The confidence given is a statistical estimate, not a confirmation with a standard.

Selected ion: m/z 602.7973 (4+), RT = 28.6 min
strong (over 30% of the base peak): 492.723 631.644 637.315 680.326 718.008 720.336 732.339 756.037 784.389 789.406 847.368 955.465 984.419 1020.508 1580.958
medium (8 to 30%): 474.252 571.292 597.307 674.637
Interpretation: AANLEENVKIENVHDEEAPMR 99%
PTMs: none
Formula: C100H162N30O37S
Explained intensity: 75%
Backbone bonds with an ion: 10 of 20
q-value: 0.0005
Measured neutral mass: 2407.160 Da
Order not fixed by the main ion series: E6-V8, I10-V13, A18-R21
Annotated peaks:
474.252  y4
732.339  y6
847.368  y7
984.419  y8
492.723  y8++
720.336  y12++
784.389  y13++
955.465  y16++
637.315  y16+++
680.326  y17+++
718.008  y18+++
756.037  y19+++
597.307  b11-H2O++

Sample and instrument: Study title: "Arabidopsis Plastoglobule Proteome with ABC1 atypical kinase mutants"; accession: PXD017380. Sample from Arabidopsis thaliana. Sample details: strain: Col-0; time: 2.5 weeks growth; medium: soil, 16 hour photoperiod. Cleaved with trypsin. The instrument was Q Exactive.